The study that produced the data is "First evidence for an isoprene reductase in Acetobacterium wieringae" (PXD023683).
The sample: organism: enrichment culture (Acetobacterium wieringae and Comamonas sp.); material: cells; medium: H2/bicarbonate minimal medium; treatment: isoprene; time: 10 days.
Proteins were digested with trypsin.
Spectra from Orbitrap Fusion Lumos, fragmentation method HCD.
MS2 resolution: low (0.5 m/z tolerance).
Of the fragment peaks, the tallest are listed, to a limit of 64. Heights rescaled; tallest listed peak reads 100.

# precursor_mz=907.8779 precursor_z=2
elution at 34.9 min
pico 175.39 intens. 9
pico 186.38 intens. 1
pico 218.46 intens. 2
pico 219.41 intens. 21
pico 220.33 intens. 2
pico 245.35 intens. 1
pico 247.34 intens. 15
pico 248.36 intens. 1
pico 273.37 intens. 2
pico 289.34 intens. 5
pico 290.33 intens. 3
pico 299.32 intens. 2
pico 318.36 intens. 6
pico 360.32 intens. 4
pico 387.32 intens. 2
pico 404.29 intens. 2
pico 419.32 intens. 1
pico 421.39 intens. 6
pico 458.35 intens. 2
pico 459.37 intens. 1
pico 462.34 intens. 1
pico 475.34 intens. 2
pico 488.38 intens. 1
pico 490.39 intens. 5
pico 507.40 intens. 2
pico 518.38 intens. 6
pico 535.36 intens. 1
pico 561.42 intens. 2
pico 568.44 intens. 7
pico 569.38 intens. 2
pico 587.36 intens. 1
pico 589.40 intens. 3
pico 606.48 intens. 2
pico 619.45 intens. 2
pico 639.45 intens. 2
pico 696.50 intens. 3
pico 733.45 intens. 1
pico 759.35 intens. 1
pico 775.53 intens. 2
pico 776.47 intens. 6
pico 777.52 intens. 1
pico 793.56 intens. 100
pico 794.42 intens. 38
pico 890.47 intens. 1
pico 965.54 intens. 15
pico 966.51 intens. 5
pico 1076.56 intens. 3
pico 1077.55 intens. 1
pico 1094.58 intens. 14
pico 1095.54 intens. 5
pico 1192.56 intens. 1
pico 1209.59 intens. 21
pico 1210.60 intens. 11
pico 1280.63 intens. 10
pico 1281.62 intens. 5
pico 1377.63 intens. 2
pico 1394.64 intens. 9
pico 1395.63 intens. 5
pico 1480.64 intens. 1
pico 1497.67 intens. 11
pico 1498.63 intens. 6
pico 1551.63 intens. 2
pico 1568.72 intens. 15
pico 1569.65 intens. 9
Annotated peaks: y1 +R 175.39, y4 +FMD 568.44, y5 +A 639.45, y6 +G 696.50, y7 +P 793.56, y9 +GD 965.54, y10 +E 1094.58, y11 +D 1209.59, y12 +A 1280.63, y14 +CN 1497.67, y15 +A 1568.72, b2 +FV 247.34, b3 +A 318.36, b5 +CN 535.36, b6 +A 606.48, y7-NH3 776.47, y10-H2O 1076.56, y15-NH3 1551.63, b5-NH3 518.38, b6-NH3 589.40, a2 219.41, y13 or b14 1394.64, y4 iso1 569.38, y7-NH3 iso1 777.52, y7 iso1 794.42, y9 iso1 966.51, y10 iso1 1095.54, y11 iso1 1210.60, y12 iso1 1281.62, y14 iso1 1498.63, y15 iso1 1569.65
Rank 1: FVACNADEGDPGAFMDR
Confidence in the match: confident
Alternatives: nothing close
Monoisotopic mass: 1813.7400 Da; Mass error: +0.7 ppm; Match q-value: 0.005; Precursor neutral mass: 1813.741 Da; Order not shown by the fragments: F1-V2, C4-N5, G9-D10, F14-D16